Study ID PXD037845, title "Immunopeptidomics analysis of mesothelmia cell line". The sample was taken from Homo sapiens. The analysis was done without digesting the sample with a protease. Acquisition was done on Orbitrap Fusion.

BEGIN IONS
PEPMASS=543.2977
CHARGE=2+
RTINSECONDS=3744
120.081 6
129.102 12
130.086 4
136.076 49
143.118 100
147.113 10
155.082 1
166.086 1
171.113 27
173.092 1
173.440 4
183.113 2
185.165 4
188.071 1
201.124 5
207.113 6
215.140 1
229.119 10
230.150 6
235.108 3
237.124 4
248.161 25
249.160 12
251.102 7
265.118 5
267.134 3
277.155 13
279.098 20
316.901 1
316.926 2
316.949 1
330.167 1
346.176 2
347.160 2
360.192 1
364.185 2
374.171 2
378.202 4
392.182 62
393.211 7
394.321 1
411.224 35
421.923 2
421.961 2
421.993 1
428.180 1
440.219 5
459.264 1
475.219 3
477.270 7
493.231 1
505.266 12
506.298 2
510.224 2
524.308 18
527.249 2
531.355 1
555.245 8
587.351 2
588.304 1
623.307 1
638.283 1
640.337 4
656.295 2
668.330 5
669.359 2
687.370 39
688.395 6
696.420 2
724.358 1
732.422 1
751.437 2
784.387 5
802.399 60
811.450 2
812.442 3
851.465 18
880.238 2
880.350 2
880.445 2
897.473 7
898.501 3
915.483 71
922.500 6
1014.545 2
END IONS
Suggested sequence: AVLDYLYTK (0.99)
Modifications: none
Molecular formula: C52H80N10O15
Calculated monoisotopic mass: 1084.5805 Da
Precursor error: +0.4 ppm
Share of listed intensity explained: 83%
From protein: Rho-related BTB domain-containing protein 1 (RHOBTB1, O94844)
Taxon: Homo sapiens
Measured neutral mass: 1084.581 Da
Marked peaks:
147.113 → y1
248.161 → y2
411.224 → y3
524.308 → y4
687.370 → y5
802.399 → y6
915.483 → y7
1014.545 → y8
171.113 → b2
129.102 → y1-H2O
130.086 → y1-NH3
230.150 → y2-H2O
393.211 → y3-H2O
506.298 → y4-H2O
669.359 → y5-H2O
784.387 → y6-H2O
897.473 → y7-H2O
143.118 → a2
201.124 → internal LD-CO
229.119 → internal LD
237.124 → internal YT-CO
249.160 → internal YL-CO
251.102 → internal DY-CO
265.118 → internal YT
277.155 → internal YL
279.098 → internal DY
360.192 → internal LYT-H2O
378.202 → internal LYT
392.182 → internal LDY
440.219 → internal YLY
505.266 → internal LDYL
555.245 → internal DYLY
136.076 → imm. Y